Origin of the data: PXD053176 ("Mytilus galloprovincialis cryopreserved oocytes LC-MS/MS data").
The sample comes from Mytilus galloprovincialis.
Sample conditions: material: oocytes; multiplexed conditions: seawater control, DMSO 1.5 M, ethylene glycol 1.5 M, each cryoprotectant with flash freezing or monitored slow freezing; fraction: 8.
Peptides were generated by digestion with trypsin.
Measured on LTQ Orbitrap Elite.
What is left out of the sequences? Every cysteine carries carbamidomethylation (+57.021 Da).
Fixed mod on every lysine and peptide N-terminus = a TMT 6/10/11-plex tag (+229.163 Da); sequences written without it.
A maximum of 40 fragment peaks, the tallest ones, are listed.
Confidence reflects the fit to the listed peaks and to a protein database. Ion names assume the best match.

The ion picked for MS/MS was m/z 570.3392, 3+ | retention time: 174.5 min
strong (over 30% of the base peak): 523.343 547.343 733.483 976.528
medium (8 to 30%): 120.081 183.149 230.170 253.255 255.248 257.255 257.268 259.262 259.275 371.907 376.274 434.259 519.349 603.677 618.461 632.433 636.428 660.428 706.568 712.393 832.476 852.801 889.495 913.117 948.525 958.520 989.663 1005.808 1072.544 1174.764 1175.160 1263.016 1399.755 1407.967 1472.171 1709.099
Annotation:
* 120.081 = imm F
* 230.170 = whole tag
* 376.274 = y1
* 434.259 = b2
* 519.349 = a3
* 523.343 = y2
* 547.343 = b3
* 632.433 = a4
* 636.428 = y3
* 660.428 = b4
* 733.483 = y4
* 832.476 = b6
* 889.495 = b7
* 958.520 = b8-H2O
* 976.528 = b8
Peptide candidates: {"FGLLGDGSPLFK": 0.99}
Modifications: only the fixed ones
Formula: C76[13C]8H131N15[15N]2O20
Calculated monoisotopic mass: 1707.9965 Da
Error: -0.4 ppm
Stretches of unproven order: F1-G2, G5-D6